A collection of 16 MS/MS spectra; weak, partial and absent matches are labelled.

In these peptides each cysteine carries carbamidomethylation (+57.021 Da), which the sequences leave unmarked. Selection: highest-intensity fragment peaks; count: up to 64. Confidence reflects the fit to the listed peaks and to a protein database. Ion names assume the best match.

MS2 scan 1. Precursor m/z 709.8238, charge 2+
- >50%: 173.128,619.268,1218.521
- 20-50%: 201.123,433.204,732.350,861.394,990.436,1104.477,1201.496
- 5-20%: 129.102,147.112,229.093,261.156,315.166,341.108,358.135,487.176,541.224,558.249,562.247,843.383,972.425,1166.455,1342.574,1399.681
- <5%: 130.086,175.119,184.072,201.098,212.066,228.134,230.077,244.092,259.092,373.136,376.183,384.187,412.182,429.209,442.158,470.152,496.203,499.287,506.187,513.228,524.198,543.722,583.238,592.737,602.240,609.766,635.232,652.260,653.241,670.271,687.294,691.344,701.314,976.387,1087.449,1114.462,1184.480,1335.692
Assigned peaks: 147.112 = y(1) +K | 261.156 = y(2) +N | 376.183 = y(3) +D | 433.204 = y(4) +G | 562.247 = y(5) +E | 619.268 = y(6) +G | 732.350 = y(7) +L | 861.394 = y(8) +E | 990.436 = y(9) +E | 1104.477 = y(10) +N | 1218.521 = y(11) +N | 609.766 = y(11)^2 | 201.123 = b(2) +SI | 315.166 = b(3) +N | 429.209 = b(4) +N | 558.249 = b(5) +E | 687.294 = b(6) +E | 129.102 = y(1)-H2O | 130.086 = y(1)-NH3 | 602.240 = y(6)-NH3 | 843.383 = y(8)-H2O | 972.425 = y(9)-H2O | 1087.449 = y(10)-NH3 | 1201.496 = y(11)-NH3 | 412.182 = b(4)-NH3 | 541.224 = b(5)-NH3 | 670.271 = b(6)-NH3 | 173.128 = a(2) | 701.314 = precursor-NH3^2 | 201.098 = int(NN-CO) | 228.134 = int(IN) | 229.093 = int(NN) | 230.077 = int(DN) | 244.092 = int(NE) | 259.092 = int(EE) | 358.135 = int(NNE) | 373.136 = int(NEE) | 487.176 = int(NNEE)
Assignment: SINNEELGEGDNK
Estimated probability: 0.99
Not ruled out: none
Formula: C56H91N17O26 | Backbone bonds with an ion: 11 of 12 | Order taken from the database: S1-I2

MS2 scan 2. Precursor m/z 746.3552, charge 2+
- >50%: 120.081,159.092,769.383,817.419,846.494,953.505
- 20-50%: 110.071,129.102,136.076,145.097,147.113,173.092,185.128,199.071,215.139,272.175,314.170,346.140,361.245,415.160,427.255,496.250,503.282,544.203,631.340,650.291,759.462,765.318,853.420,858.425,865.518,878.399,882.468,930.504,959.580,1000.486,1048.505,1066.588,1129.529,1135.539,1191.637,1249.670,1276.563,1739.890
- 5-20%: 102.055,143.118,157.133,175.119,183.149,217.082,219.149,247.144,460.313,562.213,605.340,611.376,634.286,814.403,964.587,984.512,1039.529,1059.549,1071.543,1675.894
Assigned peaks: 147.113 = y(1) +K | 503.282 = y(4) +NIE | 631.340 = y(5) +Q | 817.419 = y(6) +W | 930.504 = y(7) +I | 1059.549 = y(8) +E | 346.140 = b(3) +[-17.0265]-QYA | 562.213 = b(5) +SE | 129.102 = y(1)-H2O | 415.160 = b(4)-H2O | 544.203 = b(5)-H2O | 102.055 = immonium E | 136.076 = immonium Y | 159.092 = immonium W
Assignment: [-17.0265]-QYASEIWQNIEK
Estimated probability: 0.90
Not ruled out: none
Formula: C68H98N16O22 | Backbone bonds with an ion: 7 of 11 | Order taken from the database: Q1-A3, N9-E11

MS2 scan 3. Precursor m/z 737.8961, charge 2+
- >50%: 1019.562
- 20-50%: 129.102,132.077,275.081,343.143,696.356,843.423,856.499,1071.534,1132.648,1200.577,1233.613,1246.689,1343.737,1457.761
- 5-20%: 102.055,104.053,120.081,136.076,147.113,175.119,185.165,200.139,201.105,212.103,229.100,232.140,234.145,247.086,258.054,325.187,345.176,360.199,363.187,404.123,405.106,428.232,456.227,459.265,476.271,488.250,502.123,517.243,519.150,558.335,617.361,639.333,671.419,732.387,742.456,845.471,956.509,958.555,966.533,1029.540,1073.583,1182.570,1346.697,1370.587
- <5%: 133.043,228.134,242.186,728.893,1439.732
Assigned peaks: 175.119 = y(1) +R | 232.140 = y(2) +G | 360.199 = y(3) +Q | 459.265 = y(4) +V | 558.335 = y(5) +V | 671.419 = y(6) +L | 742.456 = y(7) +A | 856.499 = y(8) +N | 1019.562 = y(9) +Y | 1132.648 = y(10) +I | 1246.689 = y(11) +N | 1343.737 = y(12) +P | 229.100 = b(2) +MP | 343.143 = b(3) +N | 456.227 = b(4) +I | 201.105 = a(2) | 428.232 = a(4) | 728.893 = precursor-H2O^2 | 200.139 = int(NI-CO) | 212.103 = int(PN) | 228.134 = int(NI) | 325.187 = int(PNI) | 488.250 = int(PNIY) | 104.053 = immonium M | 136.076 = immonium Y
Assignment: MPNIYNALVVQGR
Estimated probability: 0.99
Not ruled out: none
Formula: C65H107N19O18S | Backbone bonds with an ion: 12 of 12 | Order taken from the database: none

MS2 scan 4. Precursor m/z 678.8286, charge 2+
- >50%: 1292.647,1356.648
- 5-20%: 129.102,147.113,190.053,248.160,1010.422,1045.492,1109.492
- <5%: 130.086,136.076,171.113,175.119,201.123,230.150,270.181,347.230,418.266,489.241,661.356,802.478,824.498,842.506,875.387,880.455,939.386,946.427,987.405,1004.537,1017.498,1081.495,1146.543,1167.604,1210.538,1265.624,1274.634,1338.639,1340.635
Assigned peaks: 147.113 = y(1) +K | 248.160 = y(2) +T | 347.230 = y(3) +V | 418.266 = y(4) +A | 802.478 = y(7) +RVE | 1004.537 = y(9) +SD | 1167.604 = y(10) +Y | 190.053 = b(1) +[+42.0106]-M[+15.9949] | 939.386 = b(7) | 1010.422 = b(8) +A | 1109.492 = b(9) +V | 1210.538 = b(10) +T | 129.102 = y(1)-H2O | 130.086 = y(1)-NH3 | 230.150 = y(2)-H2O | 875.387 = b(7)-CH4SO | 946.427 = b(8)-CH4SO | 1045.492 = b(9)-CH4SO | 1146.543 = b(10)-CH4SO | 1081.495 = a(9) | 1356.648 = precursor | 136.076 = immonium Y
Assignment: [+42.0106]-M[+15.9949]YSDRVEAVTK
Estimated probability: 0.99
Not ruled out: none
Formula: C57H93N15O21S | Backbone bonds with an ion: 7 of 10 | Order taken from the database: S3-D4, R5-E7

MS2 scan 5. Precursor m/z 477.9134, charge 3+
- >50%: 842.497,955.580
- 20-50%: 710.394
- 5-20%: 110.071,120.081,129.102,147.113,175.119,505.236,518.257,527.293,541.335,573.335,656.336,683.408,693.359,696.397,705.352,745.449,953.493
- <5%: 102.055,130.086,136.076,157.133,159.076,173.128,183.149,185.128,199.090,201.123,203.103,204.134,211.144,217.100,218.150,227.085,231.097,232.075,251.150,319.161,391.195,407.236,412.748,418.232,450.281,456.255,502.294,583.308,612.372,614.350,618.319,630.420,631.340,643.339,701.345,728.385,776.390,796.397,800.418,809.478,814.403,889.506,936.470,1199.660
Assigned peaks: 175.119 = y(1) +R | 391.195 = y(3) +SE | 505.236 = y(4) +N | 618.319 = y(5) +L | 705.352 = y(6) +S | 776.390 = y(7) +A | 456.255 = b(4) | 527.293 = b(5) +A | 656.336 = b(6) +E | 814.403 = b(8) +AS | 796.397 = b(8)-H2O | 102.055 = immonium E
Assignment: RADIAEASLNSER
Estimated probability: 0.45
Not ruled out: RADLAEASLNSER 0.45
Mass alone cannot separate the I and L versions.

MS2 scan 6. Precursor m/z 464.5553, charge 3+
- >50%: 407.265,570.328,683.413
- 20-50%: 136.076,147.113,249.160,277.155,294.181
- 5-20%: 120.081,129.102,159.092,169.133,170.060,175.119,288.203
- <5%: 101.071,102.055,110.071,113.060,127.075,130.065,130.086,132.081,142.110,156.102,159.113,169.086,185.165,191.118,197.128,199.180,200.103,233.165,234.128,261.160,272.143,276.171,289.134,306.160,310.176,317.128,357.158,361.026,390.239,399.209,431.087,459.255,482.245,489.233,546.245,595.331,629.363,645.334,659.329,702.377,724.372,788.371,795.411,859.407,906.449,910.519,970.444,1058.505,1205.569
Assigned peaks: 175.119 = y(1) +R | 399.209 = y(3) +HS | 546.245 = y(4) +M[+15.9949] | 659.329 = y(5) +L | 788.371 = y(6) +E | 859.407 = y(7) +A | 1058.505 = y(9) +AQ | 1205.569 = y(10) +F | 482.245 = y(4)-CH4SO | 595.331 = y(5)-CH4SO | 724.372 = y(6)-CH4SO | 795.411 = y(7)-CH4SO | 970.444 = y(8)-NH3 | 306.160 = a(2) | 101.071 = immonium Q | 102.055 = immonium E | 110.071 = immonium H | 120.081 = immonium F | 159.092 = immonium W
Assignment: WFAQAELM[+15.9949]HSR
Estimated probability: 0.90
Not ruled out: none
Formula: C62H90N18O17S | Backbone bonds with an ion: 8 of 10 | Order taken from the database: A3-Q4, H9-S10

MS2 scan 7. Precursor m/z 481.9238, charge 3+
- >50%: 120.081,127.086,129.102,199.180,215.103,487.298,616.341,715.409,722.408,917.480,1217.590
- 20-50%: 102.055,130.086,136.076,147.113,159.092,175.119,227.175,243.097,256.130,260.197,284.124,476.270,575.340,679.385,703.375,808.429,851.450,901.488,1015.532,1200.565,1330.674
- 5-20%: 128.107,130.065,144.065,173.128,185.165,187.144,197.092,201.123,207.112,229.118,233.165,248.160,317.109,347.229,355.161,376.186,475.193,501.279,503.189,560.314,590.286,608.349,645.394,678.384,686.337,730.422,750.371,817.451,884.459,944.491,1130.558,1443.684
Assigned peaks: 175.119 = y(1) +R | 487.298 = y(4) +PSK | 616.341 = y(5) +E | 715.409 = y(6) +V | 901.488 = y(7) +W | 1015.532 = y(8) +N | 1130.558 = y(9) +D | 1217.590 = y(10) +S | 1330.674 = y(11) +I | 227.175 = b(2) +II | 884.459 = y(7)-NH3 | 1200.565 = y(10)-NH3 | 199.180 = a(2) | 317.109 = int(SDN) | 503.189 = int(SDNW) | 102.055 = immonium E | 159.092 = immonium W
Assignment: IISDNWVEPSKR
Estimated probability: 0.99
Not ruled out: none
Formula: C64H102N18O20 | Backbone bonds with an ion: 9 of 11 | Order taken from the database: P9-K11

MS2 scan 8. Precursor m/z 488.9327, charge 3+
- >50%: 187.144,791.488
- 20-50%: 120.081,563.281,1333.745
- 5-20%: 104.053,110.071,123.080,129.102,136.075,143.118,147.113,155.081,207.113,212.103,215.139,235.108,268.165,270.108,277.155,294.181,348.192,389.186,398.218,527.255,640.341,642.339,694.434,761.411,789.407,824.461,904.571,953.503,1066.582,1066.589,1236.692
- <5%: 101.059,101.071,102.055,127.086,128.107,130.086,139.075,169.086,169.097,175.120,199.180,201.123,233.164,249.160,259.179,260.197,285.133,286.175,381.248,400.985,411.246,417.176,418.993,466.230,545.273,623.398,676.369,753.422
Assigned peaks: 147.113 = y(1) +K | 527.255 = y(4) +HNE | 640.341 = y(5) +I | 753.422 = y(6) +L | 824.461 = y(7) +A | 953.503 = y(8) +E | 1066.589 = y(9) +I | 1236.692 = y(11) +GI | 1333.745 = y(12) +P | 129.102 = y(1)-H2O | 130.086 = y(1)-NH3 | 102.055 = immonium E | 104.053 = immonium M | 110.071 = immonium H
Assignment: MPGIIEALIHNEK
Estimated probability: 0.99
Not ruled out: none
Formula: C65H109N17O19S | Backbone bonds with an ion: 9 of 12 | Order taken from the database: G3-I4, H10-E12

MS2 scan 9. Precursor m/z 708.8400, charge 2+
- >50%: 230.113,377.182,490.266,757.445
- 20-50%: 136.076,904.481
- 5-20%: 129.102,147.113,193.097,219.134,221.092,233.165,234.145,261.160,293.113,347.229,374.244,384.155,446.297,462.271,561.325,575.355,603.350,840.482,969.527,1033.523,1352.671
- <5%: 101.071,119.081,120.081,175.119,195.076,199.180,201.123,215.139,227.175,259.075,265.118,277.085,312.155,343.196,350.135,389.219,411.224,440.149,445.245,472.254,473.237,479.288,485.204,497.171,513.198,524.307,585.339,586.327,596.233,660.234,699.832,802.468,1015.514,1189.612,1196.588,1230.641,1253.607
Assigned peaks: 147.113 = y(1) +K | 234.145 = y(2) +S | 347.229 = y(3) +L | 446.297 = y(4) +V | 561.325 = y(5) +D | 757.445 = y(7) +PV | 904.481 = y(8) +M[+15.9949] | 1033.523 = y(9) +E | 1196.588 = y(10) +Y | 1253.607 = y(11) +G | 221.092 = b(2) +YG | 384.155 = b(3) +Y | 513.198 = b(4) +E | 660.234 = b(5) +M[+15.9949] | 129.102 = y(1)-H2O | 840.482 = y(8)-CH4SO | 969.527 = y(9)-CH4SO | 1015.514 = y(9)-H2O | 1189.612 = y(11)-CH4SO | 596.233 = b(5)-CH4SO | 193.097 = a(2) | 485.204 = a(4) | 699.832 = precursor-H2O^2 | 312.155 = int(PVD) | 350.135 = int(GYE) | 411.224 = int(PVDV) | 440.149 = int(YEM[+15.9949]) | 497.171 = int(GYEM[+15.9949]) | 524.307 = int(PVDVL) | 136.076 = immonium Y
Assignment: YGYEM[+15.9949]PVDVLSK
Estimated probability: 0.99
Not ruled out: none
Formula: C64H97N13O21S | Backbone bonds with an ion: 10 of 11 | Order taken from the database: P6-V7

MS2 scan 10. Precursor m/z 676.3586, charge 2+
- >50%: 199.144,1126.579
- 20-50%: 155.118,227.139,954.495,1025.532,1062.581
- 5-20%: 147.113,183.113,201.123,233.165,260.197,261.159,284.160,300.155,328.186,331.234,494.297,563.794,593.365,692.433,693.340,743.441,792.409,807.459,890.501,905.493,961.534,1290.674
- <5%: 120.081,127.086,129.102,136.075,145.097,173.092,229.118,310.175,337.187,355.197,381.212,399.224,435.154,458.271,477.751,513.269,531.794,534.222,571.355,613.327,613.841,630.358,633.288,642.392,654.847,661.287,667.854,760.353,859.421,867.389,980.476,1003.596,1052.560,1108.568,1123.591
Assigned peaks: 147.113 = y(1) +K | 693.340 = y(7) | 792.409 = y(8) +V | 905.493 = y(9) +L | 1052.560 = y(10) +F | 1123.591 = y(11) +A | 229.118 = b(2) +DL | 300.155 = b(3) +A | 129.102 = y(1)-H2O | 201.123 = a(2) | 120.081 = immonium F
Assignment: DLAFLVATTSEGK
Estimated probability: 0.90
Not ruled out: none
Formula: C60H98N14O21 | Backbone bonds with an ion: 6 of 12 | Order taken from the database: D1-L2, A7-G12

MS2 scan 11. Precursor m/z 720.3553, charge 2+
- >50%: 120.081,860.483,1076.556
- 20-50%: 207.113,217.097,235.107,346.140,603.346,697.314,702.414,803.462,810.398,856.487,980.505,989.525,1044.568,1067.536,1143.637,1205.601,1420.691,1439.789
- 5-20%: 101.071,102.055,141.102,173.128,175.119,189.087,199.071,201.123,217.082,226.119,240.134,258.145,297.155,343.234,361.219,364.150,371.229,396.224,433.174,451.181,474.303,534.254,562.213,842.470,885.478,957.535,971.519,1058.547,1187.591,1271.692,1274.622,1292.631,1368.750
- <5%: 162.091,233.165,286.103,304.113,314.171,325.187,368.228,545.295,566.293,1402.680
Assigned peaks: 175.119 = y(1) +R | 361.219 = y(3) +SV | 474.303 = y(4) +L | 603.346 = y(5) +E | 702.414 = y(6) +V | 803.462 = y(7) +T | 860.483 = y(8) +G | 989.525 = y(9) +E | 1076.556 = y(10) +S | 1205.601 = y(11) +E | 1292.631 = y(12) +S | 235.107 = b(2) +FS | 364.150 = b(3) +E | 451.181 = b(4) +S | 842.470 = y(8)-H2O | 971.519 = y(9)-H2O | 1058.547 = y(10)-H2O | 1187.591 = y(11)-H2O | 1274.622 = y(12)-H2O | 217.097 = b(2)-H2O | 346.140 = b(3)-H2O | 433.174 = b(4)-H2O | 562.213 = b(5)-H2O | 207.113 = a(2) | 173.128 = int(TV-CO) | 189.087 = int(SE-CO) | 199.071 = int(SE-H2O) | 201.123 = int(TV) | 217.082 = int(SE) | 240.134 = int(GTV-H2O) | 258.145 = int(GTV) | 286.103 = int(SES-H2O) | 304.113 = int(SES) | 102.055 = immonium E | 120.081 = immonium F
Assignment: FSESEGTVELSVR
Estimated probability: 0.99
Not ruled out: none
Formula: C61H98N16O24 | Backbone bonds with an ion: 11 of 12 | Order taken from the database: S11-V12

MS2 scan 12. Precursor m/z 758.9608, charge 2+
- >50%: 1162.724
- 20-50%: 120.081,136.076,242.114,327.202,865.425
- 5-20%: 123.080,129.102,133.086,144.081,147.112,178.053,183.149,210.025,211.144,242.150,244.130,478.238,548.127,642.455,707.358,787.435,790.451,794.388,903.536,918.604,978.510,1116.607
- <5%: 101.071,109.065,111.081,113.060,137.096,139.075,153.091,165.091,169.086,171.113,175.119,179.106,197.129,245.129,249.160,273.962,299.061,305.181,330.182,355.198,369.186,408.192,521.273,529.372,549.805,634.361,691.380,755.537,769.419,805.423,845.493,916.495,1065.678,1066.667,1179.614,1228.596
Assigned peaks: 147.112 = y(1) +K | 529.372 = y(5) | 642.455 = y(6) +L | 755.537 = y(7) +L | 918.604 = y(8) +Y | 1065.678 = y(9) +F | 1162.724 = y(10) +P | 242.114 = b(3) +SGP | 355.198 = b(4) +L | 129.102 = y(1)-H2O | 327.202 = a(4) | 171.113 = int(LG) | 183.149 = int(PL-CO) | 211.144 = int(PL) | 245.129 = int(PF) | 408.192 = int(PFY) | 521.273 = int(LPFY) | 634.361 = int(PFYLL) | 691.380 = int(PFYLLG) | 120.081 = immonium F | 136.076 = immonium Y
Assignment: SGPLPFYLLGVLIK
Estimated probability: 0.99
Not ruled out: none
Formula: C76H121N15O17 | Backbone bonds with an ion: 8 of 13 | Order taken from the database: S1-P3, G10-I13

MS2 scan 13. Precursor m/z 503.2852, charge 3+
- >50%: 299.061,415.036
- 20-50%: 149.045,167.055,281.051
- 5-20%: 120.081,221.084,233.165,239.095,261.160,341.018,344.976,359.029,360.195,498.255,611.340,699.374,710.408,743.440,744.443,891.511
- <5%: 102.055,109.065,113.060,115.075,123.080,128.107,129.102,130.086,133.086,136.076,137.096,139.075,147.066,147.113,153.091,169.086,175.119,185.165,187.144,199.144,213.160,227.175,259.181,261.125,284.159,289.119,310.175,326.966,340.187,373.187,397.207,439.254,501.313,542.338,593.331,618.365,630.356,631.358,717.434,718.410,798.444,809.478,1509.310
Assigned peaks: 147.113 = y(1) +K | 310.175 = y(2) +Y | 397.207 = y(3) +S | 498.255 = y(4) +T | 611.340 = y(5) +L | 710.408 = y(6) +V | 809.478 = y(7) +V | 213.160 = b(2) +VI | 360.195 = b(3) +M[+15.9949] | 699.374 = b(6) +PLE | 798.444 = b(7) +V | 129.102 = y(1)-H2O | 130.086 = y(1)-NH3 | 593.331 = y(5)-H2O | 185.165 = a(2) | 102.055 = immonium E | 136.076 = immonium Y
Assignment: VIM[+15.9949]PLEVVLTSYK
Estimated probability: 0.90
Not ruled out: none
Formula: C70H118N14O20S | Backbone bonds with an ion: 9 of 12 | Order taken from the database: V1-I2, P4-E6

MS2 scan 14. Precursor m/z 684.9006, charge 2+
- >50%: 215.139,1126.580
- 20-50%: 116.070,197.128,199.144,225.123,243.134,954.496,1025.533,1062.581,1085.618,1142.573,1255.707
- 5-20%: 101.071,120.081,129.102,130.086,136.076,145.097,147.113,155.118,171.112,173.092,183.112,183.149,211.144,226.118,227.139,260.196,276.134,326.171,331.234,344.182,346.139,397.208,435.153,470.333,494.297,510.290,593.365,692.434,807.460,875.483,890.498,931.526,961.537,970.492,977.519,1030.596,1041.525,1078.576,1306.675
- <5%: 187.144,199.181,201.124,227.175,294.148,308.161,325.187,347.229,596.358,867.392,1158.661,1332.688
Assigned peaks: 147.113 = y(1) +K | 260.196 = y(2) +L | 470.333 = y(4) +PL | 931.526 = y(8) | 1030.596 = y(9) +V | 1158.661 = y(10) +Q | 1255.707 = y(11) +P | 211.144 = b(2) +LP | 129.102 = y(1)-H2O | 130.086 = y(1)-NH3 | 183.149 = a(2) | 101.071 = immonium Q
Assignment: LPQVSNM[+15.9949]LPLLK
Estimated probability: 0.90
Not ruled out: none
Formula: C62H109N15O17S | Backbone bonds with an ion: 7 of 11 | Order taken from the database: S5-L8, P9-L10

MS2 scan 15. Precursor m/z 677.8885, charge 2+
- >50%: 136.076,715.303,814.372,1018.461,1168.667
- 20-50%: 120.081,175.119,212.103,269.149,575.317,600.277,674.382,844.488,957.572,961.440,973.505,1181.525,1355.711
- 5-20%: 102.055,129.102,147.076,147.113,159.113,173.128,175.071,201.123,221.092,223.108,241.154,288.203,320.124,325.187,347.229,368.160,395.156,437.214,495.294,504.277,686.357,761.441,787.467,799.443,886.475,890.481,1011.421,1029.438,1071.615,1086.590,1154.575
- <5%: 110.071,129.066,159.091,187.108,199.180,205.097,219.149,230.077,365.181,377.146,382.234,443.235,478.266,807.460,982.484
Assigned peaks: 175.119 = y(1) +R | 288.203 = y(2) +I | 504.277 = y(4) +SE | 575.317 = y(5) +A | 674.382 = y(6) +V | 787.467 = y(7) +L | 844.488 = y(8) +G | 957.572 = y(9) +L | 1071.615 = y(10) +N | 1168.667 = y(11) +P | 187.108 = b(2) +SV | 159.113 = a(2) | 325.187 = int(PNL) | 495.294 = int(PNLGL) | 102.055 = immonium E
Assignment: SVPNLGLVASEIR
Estimated probability: 0.99
Not ruled out: none
Formula: C59H103N17O19 | Backbone bonds with an ion: 10 of 12 | Order taken from the database: S1-V2, S10-E11

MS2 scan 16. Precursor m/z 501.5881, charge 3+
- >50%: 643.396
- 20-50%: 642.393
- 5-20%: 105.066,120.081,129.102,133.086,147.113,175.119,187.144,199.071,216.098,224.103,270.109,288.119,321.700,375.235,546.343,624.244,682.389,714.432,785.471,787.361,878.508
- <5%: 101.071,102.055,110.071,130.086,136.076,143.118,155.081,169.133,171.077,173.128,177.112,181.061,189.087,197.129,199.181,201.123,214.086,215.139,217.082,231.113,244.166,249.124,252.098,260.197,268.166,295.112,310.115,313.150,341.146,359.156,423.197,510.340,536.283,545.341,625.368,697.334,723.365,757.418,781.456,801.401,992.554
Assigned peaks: 147.113 = y(1) +K | 244.166 = y(2) +P | 189.087 = b(2) +TS | 129.102 = y(1)-H2O | 130.086 = y(1)-NH3 | 171.077 = b(2)-H2O | 101.071 = immonium Q | 102.055 = immonium E
Assignment: TSNILLDQEMNPK
Estimated probability: 0.90
Not ruled out: none
Formula: C63H107N17O23S | Backbone bonds with an ion: 3 of 12 | Order taken from the database: T1-S2, N3-N11

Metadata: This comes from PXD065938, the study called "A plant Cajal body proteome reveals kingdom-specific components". Sampled organism(s): Nicotiana benthamiana. The digest was prepared with trypsin. Note that fragments of known charge are reported as if singly charged.